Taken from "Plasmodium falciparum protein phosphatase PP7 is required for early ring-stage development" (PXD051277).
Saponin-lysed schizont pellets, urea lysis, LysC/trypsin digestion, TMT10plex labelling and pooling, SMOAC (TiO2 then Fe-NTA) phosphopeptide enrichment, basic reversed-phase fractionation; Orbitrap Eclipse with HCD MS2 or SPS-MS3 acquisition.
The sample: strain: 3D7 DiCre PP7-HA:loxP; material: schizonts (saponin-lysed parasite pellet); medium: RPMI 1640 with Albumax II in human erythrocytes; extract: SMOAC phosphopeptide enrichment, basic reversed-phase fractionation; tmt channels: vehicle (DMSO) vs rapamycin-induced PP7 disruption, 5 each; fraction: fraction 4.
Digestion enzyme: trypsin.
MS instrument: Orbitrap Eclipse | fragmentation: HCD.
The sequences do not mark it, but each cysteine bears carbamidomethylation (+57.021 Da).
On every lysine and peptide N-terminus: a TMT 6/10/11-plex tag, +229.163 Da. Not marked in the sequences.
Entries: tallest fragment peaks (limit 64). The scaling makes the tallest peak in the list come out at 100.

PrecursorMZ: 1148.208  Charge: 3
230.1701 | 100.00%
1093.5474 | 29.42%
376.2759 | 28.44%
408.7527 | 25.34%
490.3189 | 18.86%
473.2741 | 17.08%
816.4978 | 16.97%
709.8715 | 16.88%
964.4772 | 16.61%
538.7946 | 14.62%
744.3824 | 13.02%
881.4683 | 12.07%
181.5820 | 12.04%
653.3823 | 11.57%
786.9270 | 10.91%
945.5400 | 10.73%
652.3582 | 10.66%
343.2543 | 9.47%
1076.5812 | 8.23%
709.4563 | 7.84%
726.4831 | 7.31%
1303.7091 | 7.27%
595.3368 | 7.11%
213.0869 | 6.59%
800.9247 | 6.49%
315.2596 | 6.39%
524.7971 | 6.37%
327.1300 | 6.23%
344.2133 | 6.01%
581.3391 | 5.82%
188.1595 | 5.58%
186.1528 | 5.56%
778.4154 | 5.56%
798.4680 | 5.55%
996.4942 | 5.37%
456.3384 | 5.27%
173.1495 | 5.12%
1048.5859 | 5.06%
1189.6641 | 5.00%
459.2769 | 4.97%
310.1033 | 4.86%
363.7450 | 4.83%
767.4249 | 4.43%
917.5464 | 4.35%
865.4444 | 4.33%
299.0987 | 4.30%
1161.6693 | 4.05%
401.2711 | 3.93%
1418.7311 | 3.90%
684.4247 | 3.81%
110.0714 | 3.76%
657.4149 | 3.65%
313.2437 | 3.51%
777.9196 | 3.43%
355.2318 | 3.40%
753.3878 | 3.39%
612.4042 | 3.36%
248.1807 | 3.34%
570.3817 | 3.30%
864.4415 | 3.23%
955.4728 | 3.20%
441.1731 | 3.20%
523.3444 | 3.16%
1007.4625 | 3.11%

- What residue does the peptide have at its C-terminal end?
  Lysine, K.

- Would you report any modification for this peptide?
  Yep: phosphorylation on S9 and phosphorylation on T12.

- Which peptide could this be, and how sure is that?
  NKDEMLNDS(ph)LET(ph)DIIPDNNYNK 0.99

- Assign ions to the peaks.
  - y1, 376.28
- y2, 490.32
- y3, 653.38
- y4, 767.42
- y5, 881.47
- y6, 996.49
- y7, 1093.55
- b1, 344.21
- b3, 816.50
- b3++, 408.75
- b4, 945.54
- b4++, 473.27
- b5, 1076.58
- b5++, 538.79
- b6, 1189.66
- b6++, 595.34
- b7, 1303.71
- b7++, 652.36
- b8, 1418.73
- b8++, 709.87
- y5-NH3, 864.44
- b9-H3PO4++, 744.38
- b10-H3PO4++, 800.92
- b11-H3PO4++, 865.44
- a4, 917.55
- a5, 1048.59
- a6, 1161.67
- internal PD, 213.09
- internal PDN, 327.13
- internal PDNN, 441.17
- tag ion, 230.17